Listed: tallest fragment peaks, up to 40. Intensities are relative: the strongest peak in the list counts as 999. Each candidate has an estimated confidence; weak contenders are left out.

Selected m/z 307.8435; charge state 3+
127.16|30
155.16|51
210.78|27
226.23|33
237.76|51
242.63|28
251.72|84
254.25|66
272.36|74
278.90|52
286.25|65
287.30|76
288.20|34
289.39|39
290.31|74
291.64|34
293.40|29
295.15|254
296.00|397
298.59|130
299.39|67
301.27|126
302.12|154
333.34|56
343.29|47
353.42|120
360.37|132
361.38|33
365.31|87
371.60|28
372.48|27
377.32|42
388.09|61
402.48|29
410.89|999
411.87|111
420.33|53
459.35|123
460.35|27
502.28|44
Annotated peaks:
b4++ 251.72
b5++ 295.15
p-H2O+++ 302.12
y3+ 333.34
y4+ 420.33
b4+ 502.28
Best candidate: FRPTSSVK
How sure: strong
Also possible: none
Modifications: none
Chemical formula: C41H68N12O12
Explained intensity: 16%
Backbone bonds with an ion: 2 of 7

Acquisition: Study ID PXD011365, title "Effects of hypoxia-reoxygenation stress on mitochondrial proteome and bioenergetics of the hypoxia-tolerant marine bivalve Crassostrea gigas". Sample organism: Magallana gigas. Recorded for this sample: material: gill mitochondria; extract: phosphoprotein-enriched mitochondrial proteins. Proteins were proteolysed with trypsin. MS2 resolution: low (0.5 m/z tolerance).